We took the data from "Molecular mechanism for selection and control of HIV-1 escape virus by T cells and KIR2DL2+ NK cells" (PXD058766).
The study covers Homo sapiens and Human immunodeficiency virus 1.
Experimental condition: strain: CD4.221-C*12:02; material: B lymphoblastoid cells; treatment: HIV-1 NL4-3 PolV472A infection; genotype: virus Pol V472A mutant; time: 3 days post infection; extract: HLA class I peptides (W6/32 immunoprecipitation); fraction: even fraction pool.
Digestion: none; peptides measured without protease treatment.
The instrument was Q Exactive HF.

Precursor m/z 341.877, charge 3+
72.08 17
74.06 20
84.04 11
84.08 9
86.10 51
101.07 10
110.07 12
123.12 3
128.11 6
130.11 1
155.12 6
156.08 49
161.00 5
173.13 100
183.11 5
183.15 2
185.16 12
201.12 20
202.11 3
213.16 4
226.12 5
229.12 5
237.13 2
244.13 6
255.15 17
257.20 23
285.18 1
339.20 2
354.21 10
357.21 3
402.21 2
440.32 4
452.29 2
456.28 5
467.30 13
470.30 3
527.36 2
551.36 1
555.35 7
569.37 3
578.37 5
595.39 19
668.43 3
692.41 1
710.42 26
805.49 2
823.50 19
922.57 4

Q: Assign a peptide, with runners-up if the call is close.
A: TVIDKLVVH (confidence 0.99)

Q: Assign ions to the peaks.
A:
ion	m/z
y1	156.08
y2	255.15
y3	354.21
y4	467.30
y5	595.39
y6	710.42
y7	823.50
y8	922.57
b2	201.12
y2-H2O	237.13
y5-NH3	578.37
y6-H2O	692.41
y7-H2O	805.49
b2-H2O	183.11
a1	74.06
a2	173.13
VI-CO internal	185.16
VI internal	213.16
ID internal	229.12
DK internal	244.13
IDK internal	357.21
KLVV internal	440.32
VIDK internal	456.28
IDKL internal	470.30
imm. V	72.08
imm. K-NH3	84.08
imm. L/I	86.10
imm. H	110.07

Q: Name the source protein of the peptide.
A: Nucleolar protein 14 (NOP14, P78316, Homo sapiens), residues 493 to 501.

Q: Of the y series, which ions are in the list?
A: y1, y2, y3, y4, y5, y6, y7 and y8.